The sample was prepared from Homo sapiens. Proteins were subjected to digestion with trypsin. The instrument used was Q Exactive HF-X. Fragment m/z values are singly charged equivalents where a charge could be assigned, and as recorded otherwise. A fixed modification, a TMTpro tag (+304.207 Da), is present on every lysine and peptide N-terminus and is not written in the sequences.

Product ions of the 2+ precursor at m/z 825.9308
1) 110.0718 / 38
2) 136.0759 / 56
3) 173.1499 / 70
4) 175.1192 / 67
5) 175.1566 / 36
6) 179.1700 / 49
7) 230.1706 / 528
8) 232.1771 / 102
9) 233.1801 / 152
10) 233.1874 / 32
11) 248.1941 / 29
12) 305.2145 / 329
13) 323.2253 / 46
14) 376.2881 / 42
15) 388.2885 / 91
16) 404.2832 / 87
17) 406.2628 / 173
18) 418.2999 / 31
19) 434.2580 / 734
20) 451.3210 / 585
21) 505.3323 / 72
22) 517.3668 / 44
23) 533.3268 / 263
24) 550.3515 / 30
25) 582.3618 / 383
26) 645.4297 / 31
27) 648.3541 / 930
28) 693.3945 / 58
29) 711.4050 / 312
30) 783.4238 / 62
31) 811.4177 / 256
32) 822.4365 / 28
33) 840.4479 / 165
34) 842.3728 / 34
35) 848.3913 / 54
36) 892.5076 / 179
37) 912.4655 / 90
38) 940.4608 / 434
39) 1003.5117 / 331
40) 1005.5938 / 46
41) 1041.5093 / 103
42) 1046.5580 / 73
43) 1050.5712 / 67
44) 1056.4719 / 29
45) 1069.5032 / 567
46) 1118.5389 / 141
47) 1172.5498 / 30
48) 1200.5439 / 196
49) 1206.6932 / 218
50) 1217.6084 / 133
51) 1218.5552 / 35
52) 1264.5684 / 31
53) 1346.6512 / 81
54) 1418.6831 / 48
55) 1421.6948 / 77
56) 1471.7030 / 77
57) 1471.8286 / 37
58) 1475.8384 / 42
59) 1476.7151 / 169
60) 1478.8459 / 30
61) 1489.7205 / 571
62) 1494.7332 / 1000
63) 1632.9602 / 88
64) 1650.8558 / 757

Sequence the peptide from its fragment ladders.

The precursor m/z of 825.9308 at charge 2+ translates to a neutral mass of 1649.847 Da.

The y ions, taken from the C-terminus, build up from water plus a proton (19.018):
y1 451.3210: +432.3032 = K(+304.21)
y2 582.3618: +131.0408 = M
y3 711.4050: +129.0432 = E
y4 840.4479: +129.0429 = E
y5 1003.5117: +163.0638 = Y
y6 1118.5389: +115.0272 = D
y7 1217.6084: +99.0695 = V
Between the last y ion and the whole peptide (MH+): 433.25 = E with the terminal +304.21

The b series goes from the N-terminus, and its starting value is a proton (1.007):
b1 434.2580: +433.2507 = E with the terminal +304.21
b2 533.3268: +99.0688 = V
b3 648.3541: +115.0273 = D
b4 811.4177: +163.0636 = Y
b5 940.4608: +129.0431 = E
b6 1069.5032: +129.0424 = E
b7 1200.5439: +131.0407 = M
Remaining mass between the last b ion and MH+ - H2O: 432.30 = K(+304.21)

Spectrum assigned to EVDYEEMK (calc. 1649.847 Da).

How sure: near certain
Peak annotations:
mz,ion
136.0759,imm(Y)
305.2145,tag ion
406.2628,a1
434.2580,b1
451.3210,y1
505.3323,a2
533.3268,b2
582.3618,y2
648.3541,b3
693.3945,y3-H2O
711.4050,y3
783.4238,a4
811.4177,b4
822.4365,y4-H2O
840.4479,y4
912.4655,a5
940.4608,b5
1003.5117,y5
1041.5093,a6
1069.5032,b6
1118.5389,y6
1172.5498,a7
1200.5439,b7
1217.6084,y7
1650.8558,p